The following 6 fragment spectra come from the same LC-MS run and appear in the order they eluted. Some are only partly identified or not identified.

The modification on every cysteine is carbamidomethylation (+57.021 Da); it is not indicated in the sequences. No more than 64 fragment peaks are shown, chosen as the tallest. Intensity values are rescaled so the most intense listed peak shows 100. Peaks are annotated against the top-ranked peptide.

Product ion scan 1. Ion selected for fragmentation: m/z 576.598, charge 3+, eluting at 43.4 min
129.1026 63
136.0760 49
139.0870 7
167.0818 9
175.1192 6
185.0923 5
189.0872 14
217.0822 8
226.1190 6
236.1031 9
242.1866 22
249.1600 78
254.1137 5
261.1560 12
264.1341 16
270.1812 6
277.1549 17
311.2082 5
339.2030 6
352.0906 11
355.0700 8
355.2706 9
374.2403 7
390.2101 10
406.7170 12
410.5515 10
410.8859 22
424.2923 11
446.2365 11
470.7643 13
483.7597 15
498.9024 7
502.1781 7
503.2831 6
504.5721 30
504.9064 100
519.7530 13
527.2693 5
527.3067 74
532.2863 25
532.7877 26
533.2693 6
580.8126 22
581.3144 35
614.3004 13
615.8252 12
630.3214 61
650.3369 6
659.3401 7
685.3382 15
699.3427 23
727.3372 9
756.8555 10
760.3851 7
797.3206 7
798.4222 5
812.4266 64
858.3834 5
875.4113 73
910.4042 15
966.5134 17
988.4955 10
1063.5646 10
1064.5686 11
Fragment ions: 175.1192 [y1], 189.0872 [a2], 217.0822 [b2], 390.2101 [y3], 483.7597 [y9++], 504.5721 [y14+++], 527.2693 [y4], 532.2863 [y10++], 532.7877 [y10++ isotope], 580.8126 [y11++], 614.3004 [y5], 685.3382 [y6], 798.4222 [y7], 966.5134 [y9], 1063.5646 [y10], 1064.5686 [y10 isotope]
Candidate: SEPSS(ph)PPPAIASHSQR
Probability correct: 45%
Close rivals: SEPS(ph)SPPPAIASHSQR 40%
Same sequence; the site is what is uncertain.
Probable second peptide in the scan: YIDQEELNK, 2+, precursor 576.28. Ions: 261.1560 [y2], 277.1549 [b2], 374.2403 [y3], 503.2831 [y4], 760.3851 [y6], 875.4113 [y7], 988.4955 [y8]

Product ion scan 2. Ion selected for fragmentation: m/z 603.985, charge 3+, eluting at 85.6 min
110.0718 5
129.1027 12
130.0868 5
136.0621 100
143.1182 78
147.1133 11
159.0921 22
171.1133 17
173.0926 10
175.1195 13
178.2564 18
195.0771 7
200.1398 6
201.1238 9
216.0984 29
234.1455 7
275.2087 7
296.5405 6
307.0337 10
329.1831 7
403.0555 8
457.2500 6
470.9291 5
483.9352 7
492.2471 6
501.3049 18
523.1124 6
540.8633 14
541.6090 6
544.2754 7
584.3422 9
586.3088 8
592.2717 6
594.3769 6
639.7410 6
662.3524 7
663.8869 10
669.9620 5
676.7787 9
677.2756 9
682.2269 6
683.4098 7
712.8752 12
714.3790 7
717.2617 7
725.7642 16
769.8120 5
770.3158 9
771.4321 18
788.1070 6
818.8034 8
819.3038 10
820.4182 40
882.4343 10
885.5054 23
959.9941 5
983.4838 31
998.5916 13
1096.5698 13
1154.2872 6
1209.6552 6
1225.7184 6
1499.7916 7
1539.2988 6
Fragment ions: 129.1027 [y1-H2O], 130.0868 [y1-NH3], 143.1182 [a2], 147.1133 [y1], 171.1133 [b2], 201.1238 [IS internal], 216.0984 [SQ internal], 275.2087 [y2], 329.1831 [ISQ internal], 492.2471 [y8++], 501.3049 [y4], 584.3422 [y5-H3PO4], 662.3524 [y11++], 663.8869 [y12-H3PO4++], 683.4098 [y6-H3PO4], 712.8752 [y12++], 714.3790 [b7], 771.4321 [y14-H3PO4++], 820.4182 [y14++], 882.4343 [y7], 885.5054 [y8-H3PO4], 983.4838 [y8], 998.5916 [y9-H3PO4], 1096.5698 [y9], 1209.6552 [y10], 1225.7184 [y11-H3PO4]
Candidate: GISQTNLITTVT(ph)PEKK
Probability correct: 98%
Close rivals: none
Chemical formula: C75H133N20O29P
Theoretical neutral mass: 1808.9285 Da

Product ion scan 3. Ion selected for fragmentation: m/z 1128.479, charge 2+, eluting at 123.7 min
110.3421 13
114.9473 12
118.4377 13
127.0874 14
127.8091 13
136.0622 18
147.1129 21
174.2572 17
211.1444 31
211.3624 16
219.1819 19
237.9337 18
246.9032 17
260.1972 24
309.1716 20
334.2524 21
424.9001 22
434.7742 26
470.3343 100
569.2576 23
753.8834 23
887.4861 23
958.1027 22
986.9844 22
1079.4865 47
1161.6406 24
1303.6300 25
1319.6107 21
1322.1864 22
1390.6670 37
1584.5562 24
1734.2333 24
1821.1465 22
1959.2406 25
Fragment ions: 147.1129 [y1], 211.1444 [b2], 260.1972 [y2], 470.3343 [y4], 887.4861 [y8], 1079.4865 [parent-H3PO4++], 1303.6300 [y12], 1390.6670 [y13]
Candidate: LPS(ph)DEDESGTEESDNTPLLK
Probability correct: 85%
Close rivals: none
Chemical formula: C89H143N22O44P
Theoretical neutral mass: 2254.9366 Da
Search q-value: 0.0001

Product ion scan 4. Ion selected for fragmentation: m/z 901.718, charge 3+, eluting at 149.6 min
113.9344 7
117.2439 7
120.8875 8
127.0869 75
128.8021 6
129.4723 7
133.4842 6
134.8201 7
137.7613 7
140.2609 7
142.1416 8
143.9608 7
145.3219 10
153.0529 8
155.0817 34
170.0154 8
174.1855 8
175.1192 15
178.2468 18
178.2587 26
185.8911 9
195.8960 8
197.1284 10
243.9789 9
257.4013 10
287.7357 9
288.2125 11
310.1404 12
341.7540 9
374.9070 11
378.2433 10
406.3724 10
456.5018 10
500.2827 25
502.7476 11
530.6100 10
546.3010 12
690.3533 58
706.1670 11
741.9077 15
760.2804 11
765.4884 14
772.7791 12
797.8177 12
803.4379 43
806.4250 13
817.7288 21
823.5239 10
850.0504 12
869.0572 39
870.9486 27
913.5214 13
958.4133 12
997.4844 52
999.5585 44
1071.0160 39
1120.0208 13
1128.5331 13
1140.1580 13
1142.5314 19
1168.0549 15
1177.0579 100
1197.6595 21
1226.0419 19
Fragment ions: 127.0869 [a2], 155.0817 [b2], 175.1192 [y1], 197.1284 [PV internal], 310.1404 [PPD internal], 500.2827 [y11++], 546.3010 [y6], 690.3533 [y8], 741.9077 [y15++], 803.4379 [y9], 806.4250 [y16++], 869.0572 [parent-H3PO4+++], 870.9486 [y17++], 958.4133 [b17-H3PO4++], 999.5585 [y11], 1197.6595 [y13], 1226.0419 [y23-H3PO4++]
Candidate: GPPDFS(ph)S(ph)DEEREPTPVLGSGASVGR
Probability correct: 90%
Close rivals: none
Chemical formula: C107H169N31O47P2
Theoretical neutral mass: 2702.1262 Da
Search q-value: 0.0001

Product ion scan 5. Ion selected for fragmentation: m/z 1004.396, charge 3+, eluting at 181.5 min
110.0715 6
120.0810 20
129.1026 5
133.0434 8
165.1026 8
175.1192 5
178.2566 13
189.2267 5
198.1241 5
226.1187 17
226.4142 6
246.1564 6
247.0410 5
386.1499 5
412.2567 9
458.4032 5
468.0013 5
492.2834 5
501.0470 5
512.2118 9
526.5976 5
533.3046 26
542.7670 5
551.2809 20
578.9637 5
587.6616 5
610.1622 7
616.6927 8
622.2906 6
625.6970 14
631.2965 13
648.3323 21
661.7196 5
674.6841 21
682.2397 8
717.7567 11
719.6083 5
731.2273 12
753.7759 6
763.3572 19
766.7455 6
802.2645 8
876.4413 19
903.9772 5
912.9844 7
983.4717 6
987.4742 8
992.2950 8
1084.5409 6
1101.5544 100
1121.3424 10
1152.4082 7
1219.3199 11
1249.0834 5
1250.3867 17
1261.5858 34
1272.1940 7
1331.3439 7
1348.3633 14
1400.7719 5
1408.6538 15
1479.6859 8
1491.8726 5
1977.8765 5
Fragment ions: 110.0715 [imm H], 120.0810 [imm F], 133.0434 [imm C(cam)], 175.1192 [y1], 198.1241 [PQ-CO internal], 226.1187 [PQ internal], 246.1564 [y2], 386.1499 [CPQ internal], 512.2118 [b5], 533.3046 [y5], 542.7670 [y10-NH3++], 551.2809 [y10++], 610.1622 [b10++], 622.2906 [y11-H2O++], 625.6970 [b11-H3PO4++], 631.2965 [y11++], 648.3323 [y6], 674.6841 [b11++], 682.2397 [b12-H3PO4++], 717.7567 [b13-H3PO4++], 731.2273 [b12++], 763.3572 [y7], 766.7455 [b13++], 802.2645 [b14++], 876.4413 [y8], 987.4742 [y9-NH3], 992.2950 [b9-H3PO4], 1101.5544 [y10], 1121.3424 [b10-H3PO4], 1219.3199 [b10], 1250.3867 [b11-H3PO4], 1261.5858 [y11], 1348.3633 [b11], 1408.6538 [y12], 1479.6859 [y13]
Candidate: ATDSHS(ph)DS(ph)EEELAAFCPQLDDSTVAR
Probability correct: 65%
Close rivals: ATDS(ph)HS(ph)DSEEELAAFCPQLDDSTVAR 10%; ATDS(ph)HSDS(ph)EEELAAFCPQLDDSTVAR 10%; AT(ph)DSHS(ph)DSEEELAAFCPQLDDSTVAR 5%
Same sequence; the site is what is uncertain.

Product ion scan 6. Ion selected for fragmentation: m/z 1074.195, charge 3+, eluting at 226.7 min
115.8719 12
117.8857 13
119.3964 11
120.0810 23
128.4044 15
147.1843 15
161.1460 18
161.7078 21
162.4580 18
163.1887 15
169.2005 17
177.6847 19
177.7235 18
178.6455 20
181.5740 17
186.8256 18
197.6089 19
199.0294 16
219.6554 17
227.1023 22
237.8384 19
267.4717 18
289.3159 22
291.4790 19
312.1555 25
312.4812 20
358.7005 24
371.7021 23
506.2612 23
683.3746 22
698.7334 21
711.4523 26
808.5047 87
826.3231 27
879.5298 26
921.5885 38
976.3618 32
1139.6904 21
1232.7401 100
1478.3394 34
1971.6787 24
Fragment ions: 312.1555 [PVD internal], 711.4523 [y6], 808.5047 [y7], 921.5885 [y8], 1232.7401 [y11]
Candidate: VAGEAAETDSEPEPEPT(ph)VVPVDLPPLVVQR
Probability correct: 30%
Close rivals: VAGEAAETDS(ph)EPEPEPTVVPVDLPPLVVQR 20%; VAGEAAET(ph)DSEPEPEPTVVPVDLPPLVVQR 10%
Same sequence; the site is what is uncertain.

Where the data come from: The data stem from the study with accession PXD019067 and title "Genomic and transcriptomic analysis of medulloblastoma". The sample analysed here came from Mus musculus. Experimental condition: material: cerebellar neural progenitor cells (primary culture); extract: phosphopeptides. Digest: trypsin. Measured on LTQ Orbitrap Elite.